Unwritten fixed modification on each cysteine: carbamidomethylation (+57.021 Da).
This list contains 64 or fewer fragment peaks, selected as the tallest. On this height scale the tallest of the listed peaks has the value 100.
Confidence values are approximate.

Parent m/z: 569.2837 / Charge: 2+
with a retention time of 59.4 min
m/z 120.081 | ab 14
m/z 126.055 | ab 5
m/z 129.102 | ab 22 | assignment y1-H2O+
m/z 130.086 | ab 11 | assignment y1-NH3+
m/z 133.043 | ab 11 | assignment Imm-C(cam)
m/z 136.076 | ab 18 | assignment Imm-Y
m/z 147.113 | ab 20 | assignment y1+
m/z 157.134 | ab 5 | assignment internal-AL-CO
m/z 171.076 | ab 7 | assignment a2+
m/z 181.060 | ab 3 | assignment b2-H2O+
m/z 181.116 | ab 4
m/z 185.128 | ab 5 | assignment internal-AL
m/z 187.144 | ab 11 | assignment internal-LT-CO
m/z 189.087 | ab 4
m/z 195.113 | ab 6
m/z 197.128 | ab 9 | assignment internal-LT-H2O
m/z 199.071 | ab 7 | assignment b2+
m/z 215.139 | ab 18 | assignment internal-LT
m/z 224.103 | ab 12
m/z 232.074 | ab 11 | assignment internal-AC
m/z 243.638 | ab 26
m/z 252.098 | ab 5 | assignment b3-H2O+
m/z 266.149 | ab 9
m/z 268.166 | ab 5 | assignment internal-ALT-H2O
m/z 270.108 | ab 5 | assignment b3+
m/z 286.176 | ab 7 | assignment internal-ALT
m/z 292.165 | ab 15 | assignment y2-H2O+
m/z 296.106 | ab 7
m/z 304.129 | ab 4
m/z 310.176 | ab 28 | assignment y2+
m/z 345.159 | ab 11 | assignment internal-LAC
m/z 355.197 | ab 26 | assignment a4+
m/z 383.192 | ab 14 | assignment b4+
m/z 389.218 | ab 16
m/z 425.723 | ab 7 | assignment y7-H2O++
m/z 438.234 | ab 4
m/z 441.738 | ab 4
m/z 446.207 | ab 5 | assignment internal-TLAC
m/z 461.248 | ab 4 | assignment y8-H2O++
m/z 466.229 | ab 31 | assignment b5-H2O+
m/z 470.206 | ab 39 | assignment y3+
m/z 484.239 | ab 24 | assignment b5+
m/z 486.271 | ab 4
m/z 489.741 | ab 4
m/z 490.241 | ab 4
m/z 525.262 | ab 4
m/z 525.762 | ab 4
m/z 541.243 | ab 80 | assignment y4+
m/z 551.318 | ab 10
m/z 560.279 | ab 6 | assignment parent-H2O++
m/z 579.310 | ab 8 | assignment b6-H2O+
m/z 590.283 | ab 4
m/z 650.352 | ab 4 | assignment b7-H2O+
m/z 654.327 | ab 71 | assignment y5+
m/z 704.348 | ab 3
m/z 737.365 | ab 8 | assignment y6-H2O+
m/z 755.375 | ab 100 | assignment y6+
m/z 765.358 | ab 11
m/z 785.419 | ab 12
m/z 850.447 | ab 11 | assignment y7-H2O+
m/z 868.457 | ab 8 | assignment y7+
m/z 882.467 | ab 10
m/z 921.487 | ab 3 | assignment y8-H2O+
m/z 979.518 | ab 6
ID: (pyro)-ESALTLACYK, probability 75%
Measured neutral mass: 1136.553 Da

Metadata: In terms of species, the sample is from Trichoplusia ni. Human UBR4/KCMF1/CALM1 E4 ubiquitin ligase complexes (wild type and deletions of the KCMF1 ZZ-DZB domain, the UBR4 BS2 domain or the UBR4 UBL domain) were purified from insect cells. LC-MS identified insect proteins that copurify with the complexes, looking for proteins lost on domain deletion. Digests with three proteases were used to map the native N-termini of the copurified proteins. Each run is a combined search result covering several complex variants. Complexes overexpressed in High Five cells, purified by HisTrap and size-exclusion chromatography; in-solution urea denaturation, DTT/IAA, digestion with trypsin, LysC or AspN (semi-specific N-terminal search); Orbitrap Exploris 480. The enzyme used for digestion was trypsin. Spectra were recorded on Orbitrap Exploris 480 using HCD fragmentation.